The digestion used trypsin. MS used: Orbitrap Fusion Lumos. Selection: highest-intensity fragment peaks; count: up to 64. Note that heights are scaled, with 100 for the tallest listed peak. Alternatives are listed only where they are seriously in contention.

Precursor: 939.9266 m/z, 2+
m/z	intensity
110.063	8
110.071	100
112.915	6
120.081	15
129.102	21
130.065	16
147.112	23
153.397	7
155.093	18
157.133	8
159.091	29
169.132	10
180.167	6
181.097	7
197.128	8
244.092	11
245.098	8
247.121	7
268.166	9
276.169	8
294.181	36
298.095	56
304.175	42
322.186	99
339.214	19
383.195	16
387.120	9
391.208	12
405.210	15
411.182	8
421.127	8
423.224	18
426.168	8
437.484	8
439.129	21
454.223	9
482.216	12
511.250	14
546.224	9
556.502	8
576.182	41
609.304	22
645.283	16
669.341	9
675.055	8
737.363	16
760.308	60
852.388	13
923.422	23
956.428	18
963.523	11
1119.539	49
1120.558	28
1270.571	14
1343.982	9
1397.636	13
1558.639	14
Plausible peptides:
1. ALHC[+57.0215]YDPVADQWEFK | 99%
Chemical formula: C86H119N21O25S
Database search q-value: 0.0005
Residues the ladder does not order: A1-H3, P7-V8
Peak annotations:
  110.071 imm H
  120.081 imm F
  129.102 y1-18
  147.112 y1
  157.133 a2
  159.091 imm W
  169.132 int PV-28
  197.128 int PV
  244.092 int DQ
  268.166 int PVA
  276.169 y2-18
  294.181 y2
  298.095 int HC[+57.0215]
  304.175 b3-18
  322.186 b3
  383.195 int DPVA
  405.210 y3-18
  411.182 int LHC[+57.0215]
  423.224 y3
  439.129 int C[+57.0215]YD
  454.223 a4
  482.216 b4
  511.250 int PVADQ
  576.182 int HC[+57.0215]YD
  609.304 y4
  645.283 b5
  737.363 y5
  760.308 b6
  852.388 y6
  923.422 y7
  956.428 b8
  1119.539 y9
  1270.571 b11
  1397.636 y11